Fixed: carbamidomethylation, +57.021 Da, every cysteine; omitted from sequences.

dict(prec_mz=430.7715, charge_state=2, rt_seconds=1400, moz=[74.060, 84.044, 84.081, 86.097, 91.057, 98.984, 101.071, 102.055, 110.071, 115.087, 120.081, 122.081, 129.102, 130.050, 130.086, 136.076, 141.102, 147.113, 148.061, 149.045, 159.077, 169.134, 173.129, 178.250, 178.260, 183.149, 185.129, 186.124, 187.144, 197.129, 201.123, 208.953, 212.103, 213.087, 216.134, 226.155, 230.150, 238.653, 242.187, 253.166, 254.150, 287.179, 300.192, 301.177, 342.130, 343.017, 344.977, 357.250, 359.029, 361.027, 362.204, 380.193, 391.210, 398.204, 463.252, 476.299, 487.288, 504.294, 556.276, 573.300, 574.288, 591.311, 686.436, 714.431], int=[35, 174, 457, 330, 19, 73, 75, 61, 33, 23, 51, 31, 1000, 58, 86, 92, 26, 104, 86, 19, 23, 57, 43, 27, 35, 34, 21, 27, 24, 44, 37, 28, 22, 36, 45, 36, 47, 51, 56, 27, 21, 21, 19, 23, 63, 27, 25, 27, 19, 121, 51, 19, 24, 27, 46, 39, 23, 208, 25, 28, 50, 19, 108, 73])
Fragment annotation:
84.081	imm K-NH3
86.097	imm L/I
120.081	imm F
129.102	y1-H2O
130.086	y1-NH3
147.113	y1
242.187	y2-H2O
301.177	b5(2+)
357.250	y3
391.210	b3
476.299	a4
504.294	b4
686.436	a6
714.431	b6
Call: SRFIPLK
Conf.: 40%

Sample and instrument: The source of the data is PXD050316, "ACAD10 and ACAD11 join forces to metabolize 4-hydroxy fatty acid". The analysed material came from Homo sapiens. The sample: material: cell lysate affinity pull-down; extract: anti-HA pull-down. Digestion: Glu-C. Run on Orbitrap Fusion Lumos, fragmented with HCD.